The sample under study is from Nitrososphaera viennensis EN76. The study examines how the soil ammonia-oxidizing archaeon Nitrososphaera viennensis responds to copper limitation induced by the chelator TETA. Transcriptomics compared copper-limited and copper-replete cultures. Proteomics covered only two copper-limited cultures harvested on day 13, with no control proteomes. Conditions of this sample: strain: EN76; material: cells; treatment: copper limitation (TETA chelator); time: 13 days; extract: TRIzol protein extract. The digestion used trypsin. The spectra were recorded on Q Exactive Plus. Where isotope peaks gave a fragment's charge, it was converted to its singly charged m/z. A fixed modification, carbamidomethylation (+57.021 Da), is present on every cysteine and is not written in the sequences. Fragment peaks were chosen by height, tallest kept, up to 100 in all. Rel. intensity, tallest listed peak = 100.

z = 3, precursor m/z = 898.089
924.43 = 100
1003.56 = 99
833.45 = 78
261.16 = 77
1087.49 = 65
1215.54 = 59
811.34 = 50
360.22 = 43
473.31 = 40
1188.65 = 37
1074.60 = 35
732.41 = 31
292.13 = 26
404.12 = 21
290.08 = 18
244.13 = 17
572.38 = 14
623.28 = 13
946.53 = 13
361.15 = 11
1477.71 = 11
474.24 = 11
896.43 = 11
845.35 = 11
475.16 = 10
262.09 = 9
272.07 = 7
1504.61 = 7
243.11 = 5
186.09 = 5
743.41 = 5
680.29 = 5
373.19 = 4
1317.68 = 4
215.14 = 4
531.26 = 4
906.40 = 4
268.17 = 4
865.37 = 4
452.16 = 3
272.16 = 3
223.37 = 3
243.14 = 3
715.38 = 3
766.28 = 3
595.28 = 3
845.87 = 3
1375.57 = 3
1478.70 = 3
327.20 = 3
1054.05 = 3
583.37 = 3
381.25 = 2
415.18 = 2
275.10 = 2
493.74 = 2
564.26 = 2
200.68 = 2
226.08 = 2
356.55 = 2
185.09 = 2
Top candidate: GLEDAHGMIYQCENAGLTCVLVNK
Confidence in the match: 0.99
Formula: C113H182N32O38S3 | Calculated monoisotopic mass: 2691.2455 Da | Share of listed intensity explained: 94% | Cleavages seen: 18 of 23 | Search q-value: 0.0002 | Source protein: 2-amino-3,7-dideoxy-D-threo-hept-6-ulosonate synthase (aroGFH, A0A060HNK9) | Protein's organism: Nitrososphaera viennensis | Precursor neutral mass: 2691.245 Da | Stretches of unproven order: G1-D4, A5-H6, N23-K24
Peak annotations:
mz,ion
924.43,b9
1003.56,y9
833.45,y7
261.16,y2
1087.49,b10
1215.54,b11
811.34,b8
360.22,y3
473.31,y4
1188.65,y11
1074.60,y10
732.41,y6
292.13,internal YQ
404.12,internal CEN
290.08,internal CE
244.13,y2-NH3
572.38,y5
623.28,b6
946.53,y8
361.15,internal TCV
1477.71,y13
474.24,internal LTCV
896.43,a9
845.35,b15²⁺
475.16,internal CENA
262.09,internal TC
272.07,internal CE-H2O
1504.61,b13
243.11,internal NAG
186.09,internal NA
680.29,b7
373.19,internal CVL
1317.68,y12
215.14,internal LT
272.16,a3
243.14,y2-H2O
715.38,y6-NH3
595.28,a6
1375.57,b12
327.20,internal LVN
415.18,b4